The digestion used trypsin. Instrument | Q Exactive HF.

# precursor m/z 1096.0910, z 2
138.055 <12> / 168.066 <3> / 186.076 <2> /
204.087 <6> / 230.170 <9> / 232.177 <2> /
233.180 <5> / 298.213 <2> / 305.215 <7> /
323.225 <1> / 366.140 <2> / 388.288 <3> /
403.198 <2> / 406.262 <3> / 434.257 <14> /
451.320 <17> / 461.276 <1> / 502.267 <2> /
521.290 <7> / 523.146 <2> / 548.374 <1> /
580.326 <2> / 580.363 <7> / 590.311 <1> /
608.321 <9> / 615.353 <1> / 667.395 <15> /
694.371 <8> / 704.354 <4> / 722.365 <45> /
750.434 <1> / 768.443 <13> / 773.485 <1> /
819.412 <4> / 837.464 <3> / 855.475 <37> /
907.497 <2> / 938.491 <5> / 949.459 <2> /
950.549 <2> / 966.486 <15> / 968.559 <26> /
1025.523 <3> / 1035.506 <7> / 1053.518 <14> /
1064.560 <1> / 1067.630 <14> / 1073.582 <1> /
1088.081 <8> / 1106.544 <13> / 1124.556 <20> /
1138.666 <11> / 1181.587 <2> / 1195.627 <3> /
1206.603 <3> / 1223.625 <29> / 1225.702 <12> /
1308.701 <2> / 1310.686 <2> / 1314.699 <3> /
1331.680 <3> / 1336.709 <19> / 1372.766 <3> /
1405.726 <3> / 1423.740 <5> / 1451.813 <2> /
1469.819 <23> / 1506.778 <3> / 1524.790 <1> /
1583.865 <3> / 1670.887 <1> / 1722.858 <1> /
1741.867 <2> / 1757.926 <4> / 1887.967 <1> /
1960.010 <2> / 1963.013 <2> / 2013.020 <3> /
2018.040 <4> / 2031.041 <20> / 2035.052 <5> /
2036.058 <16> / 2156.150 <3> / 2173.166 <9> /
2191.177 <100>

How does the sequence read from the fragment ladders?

The 2+ precursor ion, m/z 1096.0910, has neutral mass 2190.167 Da.

y ladder from the C-terminus, baseline water + proton = 19.018:
y1 451.320: +432.302 = K(+304.21)
y2 580.363: +129.043 = E
y3 667.395: +87.032 = S
y4 768.443: +101.048 = T
y5 855.475: +87.032 = S
y6 968.559: +113.084 = L/I
y7 1067.630: +99.071 = V
y8 1138.666: +71.036 = A
y9 1225.702: +87.036 = S
y10 1372.766: +147.064 = F
y11 1469.819: +97.053 = P
y12 1583.865: +114.046 = N
y13 1670.887: +87.022 = S
y14 1757.926: +87.039 = S
End of the y ladder to MH+: 433.25 = E with the terminal +304.21

Here is the b series, read from the N-terminus and starting from a proton (1.007):
b1 434.257: +433.250 = E with the terminal +304.21
b2 521.290: +87.033 = S
b3 608.321: +87.031 = S
b4 722.365: +114.044 = N
b5 819.412: +97.047 = P
b6 966.486: +147.074 = F
b7 1053.518: +87.032 = S
b8 1124.556: +71.038 = A
b9 1223.625: +99.069 = V
b10 1336.709: +113.084 = L/I
b11 1423.740: +87.031 = S
b12 1524.790: +101.050 = T
Last b -> MH+ - H2O (whole peptide): 648.37 = a gap that this step does not resolve

Result: (tmtpro)-ESSNPFSAVISTSEK(tmtpro), 2190.167 Da (calculated). The masses do not tell L from I, so that choice is not read from the ladders.

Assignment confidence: near certain
Annotated peaks: y1 451.32 | y2 580.36 | y3 667.40 | y4 768.44 | y5 855.48 | y6 968.56 | y7 1067.63 | y8 1138.67 | y9 1225.70 | y10 1372.77 | y11 1469.82 | y12 1583.87 | y13 1670.89 | y14 1757.93 | b1 434.26 | b2 521.29 | b3 608.32 | b4 722.37 | b5 819.41 | b6 966.49 | b7 1053.52 | b8 1124.56 | b9 1223.63 | b10 1336.71 | b11 1423.74 | b12 1524.79 | y4-H2O 750.43 | y5-H2O 837.46 | y6-H2O 950.55 | y11-H2O 1451.81 | b3-H2O 590.31 | b4-H2O 704.35 | b6-NH3 949.46 | b7-H2O 1035.51 | b8-H2O 1106.54 | b9-NH3 1206.60 | b11-H2O 1405.73 | b12-H2O 1506.78 | b14-H2O 1722.86 | a1 406.26 | a3 580.33 | a4 694.37 | a6 938.49 | a7 1025.52 | a9 1195.63 | prec 2191.18 | internal PFSA 403.20 | internal PFSAV 502.27 | internal PFSAVI 615.35 | tag ion 305.22